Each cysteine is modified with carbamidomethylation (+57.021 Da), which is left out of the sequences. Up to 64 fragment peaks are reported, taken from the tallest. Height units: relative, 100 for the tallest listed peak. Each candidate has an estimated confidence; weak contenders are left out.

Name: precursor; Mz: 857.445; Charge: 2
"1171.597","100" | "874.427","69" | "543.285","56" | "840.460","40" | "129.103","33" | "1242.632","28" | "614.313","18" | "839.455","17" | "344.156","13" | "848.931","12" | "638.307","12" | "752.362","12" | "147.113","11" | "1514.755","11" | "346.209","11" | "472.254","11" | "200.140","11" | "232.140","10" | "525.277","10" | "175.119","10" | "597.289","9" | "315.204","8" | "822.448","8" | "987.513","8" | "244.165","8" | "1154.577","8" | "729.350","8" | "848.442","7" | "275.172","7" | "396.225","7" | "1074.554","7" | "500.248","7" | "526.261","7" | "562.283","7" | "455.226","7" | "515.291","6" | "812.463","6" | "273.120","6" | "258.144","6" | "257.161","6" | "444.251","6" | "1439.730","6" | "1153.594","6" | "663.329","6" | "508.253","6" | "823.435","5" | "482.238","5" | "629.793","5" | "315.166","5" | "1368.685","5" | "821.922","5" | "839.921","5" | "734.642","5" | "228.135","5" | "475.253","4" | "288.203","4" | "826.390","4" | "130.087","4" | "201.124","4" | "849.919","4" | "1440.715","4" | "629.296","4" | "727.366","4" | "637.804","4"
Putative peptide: AKGSQAPSLPNTSEAQK [secure]
PTMs: none
Formula: C71H120N22O27
Organism: Homo sapiens
Precursor neutral mass: 1712.875 Da
Order not shown by the fragments: S4-Q5, P10-N11
Ions assigned: 147.113 = y1 | 275.172 = y2 | 346.209 = y3 | 475.253 = y4 | 562.283 = y5 | 663.329 = y6 | 874.427 = y8 | 987.513 = y9 | 1074.554 = y10 | 1171.597 = y11 | 1242.632 = y12 | 1514.755 = y15 | 821.922 = y16++ | 200.140 = b2 | 257.161 = b3 | 472.254 = b5 | 543.285 = b6 | 840.460 = b9 | 1368.685 = b14 | 129.103 = y1-H2O | 130.087 = y1-NH3 | 258.144 = y2-NH3 | 1153.594 = y11-H2O | 1154.577 = y11-NH3 | 455.226 = b5-NH3 | 525.277 = b6-H2O | 526.261 = b6-NH3 | 822.448 = b9-H2O | 823.435 = b9-NH3 | 515.291 = a6 | 812.463 = a9 | 848.442 = parent-H2O++ | 848.931 = parent-NH3++ | 201.124 = int SL | 273.120 = int GSQ | 344.156 = int GSQA

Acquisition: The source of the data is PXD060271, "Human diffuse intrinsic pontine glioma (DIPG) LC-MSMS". Sample source (organism): Homo sapiens. The sample: material: cells; extract: anti-Flag immunoprecipitation. The digestion used trypsin. The measurements used Q Exactive HF as the mass spectrometer and HCD for fragmentation.